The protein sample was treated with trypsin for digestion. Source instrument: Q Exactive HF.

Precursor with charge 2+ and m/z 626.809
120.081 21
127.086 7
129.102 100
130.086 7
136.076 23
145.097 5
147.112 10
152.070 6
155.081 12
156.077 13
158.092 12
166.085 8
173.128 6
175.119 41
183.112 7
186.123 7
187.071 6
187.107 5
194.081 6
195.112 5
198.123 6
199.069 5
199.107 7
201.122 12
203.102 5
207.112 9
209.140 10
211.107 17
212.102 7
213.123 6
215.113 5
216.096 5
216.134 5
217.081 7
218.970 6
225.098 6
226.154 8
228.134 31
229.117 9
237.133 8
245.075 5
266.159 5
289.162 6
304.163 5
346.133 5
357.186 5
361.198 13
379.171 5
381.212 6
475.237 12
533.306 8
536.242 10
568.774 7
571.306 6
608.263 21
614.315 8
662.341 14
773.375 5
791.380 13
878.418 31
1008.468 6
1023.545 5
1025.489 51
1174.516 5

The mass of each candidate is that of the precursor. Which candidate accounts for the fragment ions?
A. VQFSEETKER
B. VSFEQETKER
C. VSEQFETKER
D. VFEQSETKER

Option A, VQFSEETKER. How many b and y ions match? 9 for A, 6 for B, 6 for C and 5 for D.

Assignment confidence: highly likely, 90%
Annotated peaks:
y1 +R: 175.119
y2 +E: 304.163
y4 +TK: 533.306
y5 +E: 662.341
y6 +E: 791.380
y7 +S: 878.418
y8 +F: 1025.489
b2 +VQ: 228.134
b8²⁺: 475.237
y1-NH3: 158.092
y6-H2O: 773.375
y8-NH3: 1008.468
y9-NH3²⁺: 568.774
b2-NH3: 211.107
b3-H2O: 357.186
imm(F): 120.081